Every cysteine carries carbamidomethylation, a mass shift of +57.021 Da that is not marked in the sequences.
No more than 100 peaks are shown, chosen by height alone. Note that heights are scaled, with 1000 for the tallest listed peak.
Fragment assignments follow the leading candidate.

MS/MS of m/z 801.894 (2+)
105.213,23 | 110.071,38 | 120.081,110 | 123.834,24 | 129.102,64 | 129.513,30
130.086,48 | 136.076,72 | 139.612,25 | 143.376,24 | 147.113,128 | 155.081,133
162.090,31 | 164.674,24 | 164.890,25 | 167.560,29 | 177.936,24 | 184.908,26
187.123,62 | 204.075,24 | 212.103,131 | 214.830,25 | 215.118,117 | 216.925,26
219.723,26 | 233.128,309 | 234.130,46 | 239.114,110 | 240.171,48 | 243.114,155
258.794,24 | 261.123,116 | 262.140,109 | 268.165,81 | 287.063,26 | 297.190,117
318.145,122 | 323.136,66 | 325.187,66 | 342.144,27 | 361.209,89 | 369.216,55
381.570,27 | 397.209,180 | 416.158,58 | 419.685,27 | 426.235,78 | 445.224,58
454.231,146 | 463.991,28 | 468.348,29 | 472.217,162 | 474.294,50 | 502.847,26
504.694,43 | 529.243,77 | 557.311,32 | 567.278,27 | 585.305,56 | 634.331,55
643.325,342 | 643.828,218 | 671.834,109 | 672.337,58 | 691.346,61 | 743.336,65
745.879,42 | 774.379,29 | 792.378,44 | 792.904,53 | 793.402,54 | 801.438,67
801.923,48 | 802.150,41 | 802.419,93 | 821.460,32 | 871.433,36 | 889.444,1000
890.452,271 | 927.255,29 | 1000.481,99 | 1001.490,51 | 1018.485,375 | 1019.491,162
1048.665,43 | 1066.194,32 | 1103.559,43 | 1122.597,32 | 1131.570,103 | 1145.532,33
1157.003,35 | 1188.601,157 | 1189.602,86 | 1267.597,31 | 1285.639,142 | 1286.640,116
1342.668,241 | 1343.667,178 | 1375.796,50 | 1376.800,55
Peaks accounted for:
120.081  F immonium
129.102  y1-H2O
130.086  y1-NH3
147.113  y1
155.081  internal GP
212.103  internal GPG
233.128  a2
234.130  a2 isotope
243.114  b2-H2O
261.123  b2
262.140  y2
268.165  internal PGL
318.145  b3
325.187  internal GPGL
361.209  y3
397.209  internal PGLE
416.158  internal PTGC
445.224  y8²⁺
472.217  b5
474.294  y4
529.243  internal PTGCI
557.311  a6
585.305  b6
634.331  y5
643.325  y12²⁺
643.828  y12²⁺ isotope
671.834  y13²⁺
672.337  y13²⁺ isotope
691.346  y6
774.379  y7-H2O
792.378  y7
792.904  prec-H2O²⁺
793.402  prec-H2O²⁺ isotope
871.433  y8-H2O
889.444  y8
890.452  y8 isotope
1000.481  y9-H2O
1001.490  y9-H2O isotope
1018.485  y9
1019.491  y9 isotope
1131.570  y10
1188.601  y11
1189.602  y11 isotope
1285.639  y12
1286.640  y12 isotope
1342.668  y13
1343.667  y13 isotope
Top candidate: [Acetyl]-AFGPGLEPTGCIVDK (very strong)
Share of listed intensity explained: 73%; Bond coverage: 13 of 14; Source protein: Filamin-C (FLNC, Q14315); Protein positions: 672-686; Taxon: Homo sapiens; Measured neutral mass: 1601.773 Da; Residues whose order the peaks leave open: A1-F2

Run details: This sample is of Homo sapiens origin. Proteins were digested with trypsin. Fragmentation was done with HCD.